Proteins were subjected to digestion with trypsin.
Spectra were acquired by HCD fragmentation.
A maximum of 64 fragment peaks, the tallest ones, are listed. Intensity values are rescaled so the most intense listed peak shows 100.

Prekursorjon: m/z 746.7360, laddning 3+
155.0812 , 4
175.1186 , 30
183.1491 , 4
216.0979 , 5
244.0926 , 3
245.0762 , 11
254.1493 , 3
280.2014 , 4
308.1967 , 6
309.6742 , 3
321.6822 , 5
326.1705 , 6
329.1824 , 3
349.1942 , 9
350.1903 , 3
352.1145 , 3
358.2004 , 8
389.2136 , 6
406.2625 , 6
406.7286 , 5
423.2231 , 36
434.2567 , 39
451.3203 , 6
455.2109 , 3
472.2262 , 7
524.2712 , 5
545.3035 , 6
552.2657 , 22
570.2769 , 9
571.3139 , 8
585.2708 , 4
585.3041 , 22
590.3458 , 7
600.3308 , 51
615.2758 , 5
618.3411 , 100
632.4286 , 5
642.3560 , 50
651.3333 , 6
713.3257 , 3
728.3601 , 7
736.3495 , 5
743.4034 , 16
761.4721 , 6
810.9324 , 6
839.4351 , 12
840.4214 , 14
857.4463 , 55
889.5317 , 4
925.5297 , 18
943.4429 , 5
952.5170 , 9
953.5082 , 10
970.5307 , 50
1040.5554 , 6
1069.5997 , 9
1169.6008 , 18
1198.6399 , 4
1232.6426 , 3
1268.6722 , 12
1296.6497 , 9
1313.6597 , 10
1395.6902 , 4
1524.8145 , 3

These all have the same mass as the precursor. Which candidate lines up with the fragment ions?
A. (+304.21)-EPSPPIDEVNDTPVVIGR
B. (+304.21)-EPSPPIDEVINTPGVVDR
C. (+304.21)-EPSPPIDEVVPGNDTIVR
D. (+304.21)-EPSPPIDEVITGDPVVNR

Choice B, (+304.21)-EPSPPIDEVINTPGVVDR.

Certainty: 99%
Fragment assignments: int(PG) at 155.08 | y1 at 175.12 | int(NT) at 216.10 | int(DE) at 245.08 | int(PGV) at 254.15 | int(PPI) at 308.20 | y6++ at 321.68 | int(PID) at 326.17 | int(INT) at 329.18 | y3 at 389.21 | a1 at 406.26 | int(PPID) at 423.22 | b1 at 434.26 | int(PIDE) at 455.21 | y5 at 545.30 | int(PPIDE) at 552.27 | a3 at 590.35 | b3-H2O at 600.33 | b3 at 618.34 | y6 at 642.36 | int(PPIDEV) at 651.33 | y7 at 743.40 | y15++ at 810.93 | y8-H2O at 839.44 | y8-NH3 at 840.42 | y8 at 857.45 | b6 at 925.53 | y9-H2O at 952.52 | y9-NH3 at 953.51 | y9 at 970.53 | b7 at 1040.56 | y10 at 1069.60 | b8 at 1169.60 | y11 at 1198.64 | b9 at 1268.67 | y12-NH3 at 1296.65 | y12 at 1313.66